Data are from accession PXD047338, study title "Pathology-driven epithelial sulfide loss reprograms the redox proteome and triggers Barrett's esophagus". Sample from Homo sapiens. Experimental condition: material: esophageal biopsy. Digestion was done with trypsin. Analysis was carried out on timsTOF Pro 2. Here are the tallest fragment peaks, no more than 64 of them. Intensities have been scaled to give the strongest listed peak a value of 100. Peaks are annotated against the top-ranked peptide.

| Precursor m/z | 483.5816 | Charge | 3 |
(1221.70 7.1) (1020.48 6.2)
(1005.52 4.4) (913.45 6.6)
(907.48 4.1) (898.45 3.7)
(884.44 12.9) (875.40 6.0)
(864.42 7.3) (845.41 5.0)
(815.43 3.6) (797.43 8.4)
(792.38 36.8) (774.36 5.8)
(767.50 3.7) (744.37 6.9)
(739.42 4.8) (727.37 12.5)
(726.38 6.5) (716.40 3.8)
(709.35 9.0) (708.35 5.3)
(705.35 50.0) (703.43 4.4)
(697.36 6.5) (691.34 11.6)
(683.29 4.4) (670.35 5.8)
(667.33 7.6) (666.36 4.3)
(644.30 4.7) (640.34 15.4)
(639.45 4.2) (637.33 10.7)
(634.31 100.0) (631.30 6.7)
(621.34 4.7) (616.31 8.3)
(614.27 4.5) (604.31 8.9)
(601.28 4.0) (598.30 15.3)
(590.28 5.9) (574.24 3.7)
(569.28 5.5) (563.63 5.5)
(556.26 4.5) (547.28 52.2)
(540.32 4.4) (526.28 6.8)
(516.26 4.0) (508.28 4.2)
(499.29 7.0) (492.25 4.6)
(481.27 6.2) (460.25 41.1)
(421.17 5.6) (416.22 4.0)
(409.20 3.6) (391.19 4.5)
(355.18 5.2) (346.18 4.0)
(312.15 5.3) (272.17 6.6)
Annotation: 272.17 is y2; 460.25 is y4; 547.28 is y5; 634.31 is y6; 705.35 is y7; 792.38 is y8; 499.29 is b4; 815.43 is b8; 616.31 is y6-H2O; 774.36 is y8-H2O; 845.41 is y9-H2O; 481.27 is b4-H2O; 569.28 is b5-NH3; 726.38 is b7-H2O; 727.37 is b7-NH3; 884.44 is b9-H2O
Rank 1: QKELSASASSSTPR
Probability correct: 99%
Modified residues: none | Monoisotopic mass: 1447.7267 Da | Explained intensity: 56% | Source protein: BICD family-like cargo adapter 2 (BICDL2, A1A5D9) | Protein positions: 469-482 | Precursor neutral mass: 1447.723 Da